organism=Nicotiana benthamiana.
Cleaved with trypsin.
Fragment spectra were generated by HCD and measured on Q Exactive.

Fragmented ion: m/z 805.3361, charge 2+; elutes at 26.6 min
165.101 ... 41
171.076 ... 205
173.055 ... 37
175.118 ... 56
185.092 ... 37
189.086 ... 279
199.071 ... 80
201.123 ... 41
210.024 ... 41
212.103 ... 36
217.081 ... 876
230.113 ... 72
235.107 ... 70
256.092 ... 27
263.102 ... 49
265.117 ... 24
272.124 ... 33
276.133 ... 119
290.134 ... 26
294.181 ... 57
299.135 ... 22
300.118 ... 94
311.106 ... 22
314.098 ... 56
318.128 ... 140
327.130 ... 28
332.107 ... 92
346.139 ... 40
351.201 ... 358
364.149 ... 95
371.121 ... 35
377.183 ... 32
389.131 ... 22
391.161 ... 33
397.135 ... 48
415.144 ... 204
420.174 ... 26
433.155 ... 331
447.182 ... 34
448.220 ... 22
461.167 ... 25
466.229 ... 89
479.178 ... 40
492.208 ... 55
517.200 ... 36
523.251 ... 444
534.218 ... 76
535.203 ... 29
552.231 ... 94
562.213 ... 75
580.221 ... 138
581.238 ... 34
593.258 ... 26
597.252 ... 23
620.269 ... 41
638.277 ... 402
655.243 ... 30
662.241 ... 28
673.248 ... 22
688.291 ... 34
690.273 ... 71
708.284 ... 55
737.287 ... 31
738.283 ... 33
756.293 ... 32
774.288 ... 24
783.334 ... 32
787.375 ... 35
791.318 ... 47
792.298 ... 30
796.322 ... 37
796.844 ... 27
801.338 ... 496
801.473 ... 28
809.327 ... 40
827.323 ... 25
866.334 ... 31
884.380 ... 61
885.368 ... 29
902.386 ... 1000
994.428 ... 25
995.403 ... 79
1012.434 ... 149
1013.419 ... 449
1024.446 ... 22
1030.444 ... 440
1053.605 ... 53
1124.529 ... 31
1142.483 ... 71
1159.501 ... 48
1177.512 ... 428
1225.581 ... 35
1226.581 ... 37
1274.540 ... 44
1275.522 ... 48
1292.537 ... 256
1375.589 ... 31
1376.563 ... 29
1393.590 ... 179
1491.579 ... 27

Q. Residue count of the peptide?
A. Number of residues: 14.

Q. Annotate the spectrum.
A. y2 +FK = 294.181, y3 +G = 351.201, y4 +D = 466.229, y5 +G = 523.251, y6 +N(+0.98) = 638.277, y7 +Y = 801.338, y8 +T = 902.386, y9 +Q = 1030.444, y10 +F = 1177.512, y11 +D = 1292.537, y12 +T = 1393.590, b2 +TD = 217.081, b3 +T = 318.128, b4 +D = 433.155, b5 +F = 580.221, b6 +Q = 708.284, b7 +T = 809.327, y4-18 = 448.220, y6-18 = 620.269, y7-18 = 783.334, y8-18 = 884.380, y8-17 = 885.368, y9-18 = 1012.434, y9-17 = 1013.419, y10-18 = 1159.501, y11-18 = 1274.540, y11-17 = 1275.522, y12-17 = 1376.563, y12-18^2+ = 688.291, y13-17 = 1491.579, b2-18 = 199.071, b3-18 = 300.118, b4-18 = 415.144, b5-18 = 562.213, b6-18 = 690.273, b7-18 = 791.318, b7-17 = 792.298, a2 = 189.086, a3 = 290.134, a5 = 552.231, precursor-18^2+ = 796.322, N(+0.98)G internal = 173.055, QT-18 internal = 212.103, QT internal = 230.113, DF-28 internal = 235.107, DF internal = 263.102, TY internal = 265.117, FQ internal = 276.133, DTD-18 internal = 314.098, DTD internal = 332.107, TDF-18 internal = 346.139, TDF internal = 364.149, FQT internal = 377.183, DFQ internal = 391.161, DTDF internal = 479.178, TDFQ internal = 492.208

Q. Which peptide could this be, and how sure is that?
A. TDTDFQTYN(+0.98)GDGFK - 0.99

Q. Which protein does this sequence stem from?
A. Oxygen-evolving enhancer protein 2-2, chloroplastic (PSBP2, P18212, Nicotiana tabacum), residues 93 to 106 (shared; other genes: 4).

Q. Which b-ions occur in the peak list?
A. b2, b3, b4, b5, b6 and b7.

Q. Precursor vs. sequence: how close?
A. Error -0.2 ppm vs. calculated m/z 805.3363.

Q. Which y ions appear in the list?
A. y2, y3, y4, y5, y6, y7, y8, y9, y10, y11 and y12.